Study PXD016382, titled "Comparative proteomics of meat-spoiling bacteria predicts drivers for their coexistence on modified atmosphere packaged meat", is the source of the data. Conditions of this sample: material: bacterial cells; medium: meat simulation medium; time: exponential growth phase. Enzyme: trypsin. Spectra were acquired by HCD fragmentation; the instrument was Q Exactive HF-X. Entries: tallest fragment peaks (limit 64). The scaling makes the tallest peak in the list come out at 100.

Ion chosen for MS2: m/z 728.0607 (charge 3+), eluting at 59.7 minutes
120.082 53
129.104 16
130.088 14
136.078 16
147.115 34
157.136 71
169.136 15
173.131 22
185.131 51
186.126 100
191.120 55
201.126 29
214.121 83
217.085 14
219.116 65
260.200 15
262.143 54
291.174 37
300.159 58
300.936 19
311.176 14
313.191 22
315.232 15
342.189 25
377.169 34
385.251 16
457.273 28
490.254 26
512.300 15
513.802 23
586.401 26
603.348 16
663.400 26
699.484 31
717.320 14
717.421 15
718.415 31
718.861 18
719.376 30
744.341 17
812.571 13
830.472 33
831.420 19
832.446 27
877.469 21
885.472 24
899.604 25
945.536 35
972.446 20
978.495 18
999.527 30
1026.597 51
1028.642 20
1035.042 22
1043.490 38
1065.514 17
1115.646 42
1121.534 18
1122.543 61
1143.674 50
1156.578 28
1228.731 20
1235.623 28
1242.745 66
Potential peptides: {"LADIGSDHAYLPVNLLLN[Deamidated]DK": "99%"}
Modifications: deamidation on N18 | Matched intensity: 34% | Bonds covered: 12 of 19 | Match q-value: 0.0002 | Residues whose order the peaks leave open: G5-Y10, P12-V13, N14-L15
Peak annotations:
120.082 53 ?
129.104 16 y1-18
130.088 14 y1-17
136.078 16 immonium Y
147.115 34 y1
157.136 71 a2
169.136 15 ?
173.131 22 ?
185.131 51 b2
186.126 100 ?
191.120 55 ?
201.126 29 ?
214.121 83 ?
217.085 14 ?
219.116 65 ?
260.200 15 ?
262.143 54 y2
291.174 37 ?
300.159 58 b3
300.936 19 ?
311.176 14 int(PVN)
313.191 22 ?
315.232 15 ?
342.189 25 ?
377.169 34 y3
385.251 16 ?
457.273 28 ?
490.254 26 y4
512.300 15 ?
513.802 23 y9^2
586.401 26 ?
603.348 16 y5
663.400 26 ?
699.484 31 ?
717.320 14 ?
717.421 15 ?
718.415 31 ?
718.861 18 ?
719.376 30 ?
744.341 17 ?
812.571 13 ?
830.472 33 y7
831.420 19 ?
832.446 27 ?
877.469 21 ?
885.472 24 y16^2
899.604 25 ?
945.536 35 ?
972.446 20 ?
978.495 18 ?
999.527 30 y18^2
1026.597 51 y9
1028.642 20 ?
1035.042 22 y19^2
1043.490 38 b10
1065.514 17 ?
1115.646 42 ?
1121.534 18 ?
1122.543 61 ?
1143.674 50 ?
1156.578 28 b11
1228.731 20 ?
1235.623 28 b12-18
1242.745 66 ?